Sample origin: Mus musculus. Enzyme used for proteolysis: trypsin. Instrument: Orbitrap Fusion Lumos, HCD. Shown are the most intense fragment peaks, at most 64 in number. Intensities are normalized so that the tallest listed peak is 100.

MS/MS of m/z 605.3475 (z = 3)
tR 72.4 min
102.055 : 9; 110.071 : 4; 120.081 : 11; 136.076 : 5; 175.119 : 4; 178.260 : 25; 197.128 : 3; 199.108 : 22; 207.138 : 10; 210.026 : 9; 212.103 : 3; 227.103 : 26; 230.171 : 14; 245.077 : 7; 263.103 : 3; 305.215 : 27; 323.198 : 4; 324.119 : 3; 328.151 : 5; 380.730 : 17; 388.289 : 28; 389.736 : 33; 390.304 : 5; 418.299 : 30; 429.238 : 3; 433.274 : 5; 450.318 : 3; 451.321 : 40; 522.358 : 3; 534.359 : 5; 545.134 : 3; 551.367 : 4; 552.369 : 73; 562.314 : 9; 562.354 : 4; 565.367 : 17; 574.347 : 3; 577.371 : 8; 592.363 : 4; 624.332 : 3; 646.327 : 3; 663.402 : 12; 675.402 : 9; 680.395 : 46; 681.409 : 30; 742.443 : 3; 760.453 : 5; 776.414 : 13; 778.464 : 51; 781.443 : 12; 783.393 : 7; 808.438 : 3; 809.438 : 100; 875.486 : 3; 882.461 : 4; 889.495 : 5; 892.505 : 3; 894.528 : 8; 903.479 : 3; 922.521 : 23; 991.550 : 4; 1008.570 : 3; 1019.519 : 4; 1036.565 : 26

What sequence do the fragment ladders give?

Precursor (3+) at m/z 605.3475: neutral mass 1813.021 Da.

y series read C-terminus first; origin at water plus a proton (19.018):
y1 451.321: +432.303 = K(+304.21)
y2 552.369: +101.048 = T
y3 681.409: +129.040 = E
y4 778.464: +97.055 = P
y5 892.505: +114.041 = N
Remaining mass between the last y ion and MH+: 921.52 = an open gap

In the b series, reading runs from the N-terminus and begins at a proton (1.007):
b1 418.299: +417.292 = L/I with the terminal +304.21
b2 565.367: +147.068 = F
b3 680.395: +115.028 = D
b4 809.438: +129.043 = E
b5 922.521: +113.083 = L/I
b6 1036.565: +114.044 = N

The match is the peptide (+304.21)-LFDEINPETK(+304.21). Its calculated mass is 1813.012 Da. The steps do not tell L from I, so the letters chosen there are not shown by the ladders.

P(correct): 0.99
Peak labels:
451.321 y1
552.369 y2
681.409 y3
778.464 y4
389.736 y4^2
892.505 y5
418.299 b1
565.367 b2
680.395 b3
809.438 b4
922.521 b5
1036.565 b6
534.359 y2-H2O
663.402 y3-H2O
760.453 y4-H2O
380.730 y4-H2O^2
875.486 y5-NH3
390.304 a1
781.443 a4
894.528 a5
1008.570 a6
199.108 int(PE-CO)
212.103 int(NP)
227.103 int(PE)
245.077 int(DE)
263.103 int(FD)
328.151 int(PET)
102.055 imm(E)
120.081 imm(F)
305.215 whole tag